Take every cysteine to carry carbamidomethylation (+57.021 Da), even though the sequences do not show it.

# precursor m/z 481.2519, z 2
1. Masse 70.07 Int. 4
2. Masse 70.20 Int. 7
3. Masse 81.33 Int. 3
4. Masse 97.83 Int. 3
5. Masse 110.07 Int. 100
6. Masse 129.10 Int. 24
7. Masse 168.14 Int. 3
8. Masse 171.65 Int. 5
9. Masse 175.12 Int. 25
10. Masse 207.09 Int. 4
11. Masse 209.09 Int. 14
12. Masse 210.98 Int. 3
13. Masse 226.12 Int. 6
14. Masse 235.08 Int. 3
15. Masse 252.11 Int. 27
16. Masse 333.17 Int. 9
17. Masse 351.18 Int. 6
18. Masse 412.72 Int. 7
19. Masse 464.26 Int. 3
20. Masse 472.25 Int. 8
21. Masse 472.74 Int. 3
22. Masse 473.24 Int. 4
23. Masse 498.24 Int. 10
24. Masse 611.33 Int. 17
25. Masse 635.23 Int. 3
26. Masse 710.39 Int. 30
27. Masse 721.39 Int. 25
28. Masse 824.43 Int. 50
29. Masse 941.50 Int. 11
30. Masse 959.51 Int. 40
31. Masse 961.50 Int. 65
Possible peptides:
  HNVLHADR - 0.99
Intensity explained: 70%; Bonds covered: 5 of 7; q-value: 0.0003; Precursor neutral mass: 960.489 Da
Identified fragments:
y_1+ 175.12
y_4+ 498.24
y_5+ 611.33
y_6+ 710.39
y_7+ 824.43
y_7++ 412.72
b_2+ 252.11
b_3+ 351.18
b_4+ 464.26
b_2-NH3+ 235.08
b_3-H2O+ 333.17
prec-H2O++ 472.25
prec-NH3++ 472.74
prec+ 961.50
H immonium 110.07
prec-NH3++ 13C 473.24

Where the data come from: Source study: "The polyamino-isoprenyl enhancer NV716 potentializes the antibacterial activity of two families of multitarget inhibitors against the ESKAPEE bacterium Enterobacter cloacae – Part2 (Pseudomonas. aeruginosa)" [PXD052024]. The biological material was derived from Pseudomonas aeruginosa BWHPSA046. Conditions of this sample: strain: PAO1; material: total cell lysate; extract: streptavidin enrichment of desthiobiotin-clicked proteins. Proteolytic enzyme: trypsin. The mass spectrometer was Q Exactive Plus. Note that fragments of known charge are reported as if singly charged.